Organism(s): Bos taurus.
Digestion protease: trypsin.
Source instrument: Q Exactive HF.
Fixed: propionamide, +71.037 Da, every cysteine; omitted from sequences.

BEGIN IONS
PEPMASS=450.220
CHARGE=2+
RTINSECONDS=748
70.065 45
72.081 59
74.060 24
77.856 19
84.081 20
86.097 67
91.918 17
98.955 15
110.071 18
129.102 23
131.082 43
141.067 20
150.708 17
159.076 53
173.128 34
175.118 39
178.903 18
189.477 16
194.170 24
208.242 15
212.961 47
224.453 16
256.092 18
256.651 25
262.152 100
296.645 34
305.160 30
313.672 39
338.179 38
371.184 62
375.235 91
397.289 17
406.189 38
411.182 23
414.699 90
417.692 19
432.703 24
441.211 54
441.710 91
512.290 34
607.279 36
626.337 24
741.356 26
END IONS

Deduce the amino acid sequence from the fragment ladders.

With m/z 450.220 and charge 2+, the precursor has a neutral mass of 898.425 Da.

y fragments, read from the C-terminus, starting with one water and one proton (19.018):
y1 175.118: +156.100 = R
y2 262.152: +87.034 = S
y3 375.235: +113.083 = L/I
y4 512.290: +137.055 = H
y5 626.337: +114.047 = N
y6 741.356: +115.019 = D
How far from the last y ion to MH+? 158.08 = a gap that could be A + S, or G + T

That gives <gap 158.08>DNHLSR; these steps do not settle the rest. Read L as L or I.

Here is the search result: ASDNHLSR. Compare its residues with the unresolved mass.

Gap 158.08 -> AS (158.069)
Total: 898.426 Da calculated, 898.425 Da from the precursor.

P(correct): 99%
Peak labels: 175.118 -> y1, 262.152 -> y2, 375.235 -> y3, 512.290 -> y4, 256.651 -> y4²⁺, 626.337 -> y5, 313.672 -> y5²⁺, 741.356 -> y6, 371.184 -> y6²⁺, 414.699 -> y7²⁺, 159.076 -> b2, 305.160 -> y5-NH3²⁺, 406.189 -> y7-NH3²⁺, 141.067 -> b2-H2O, 256.092 -> b3-H2O, 131.082 -> a2, 441.211 -> precursor-H2O²⁺, 441.710 -> precursor-NH3²⁺, 338.179 -> int HLS, 86.097 -> immonium L/I, 110.071 -> immonium H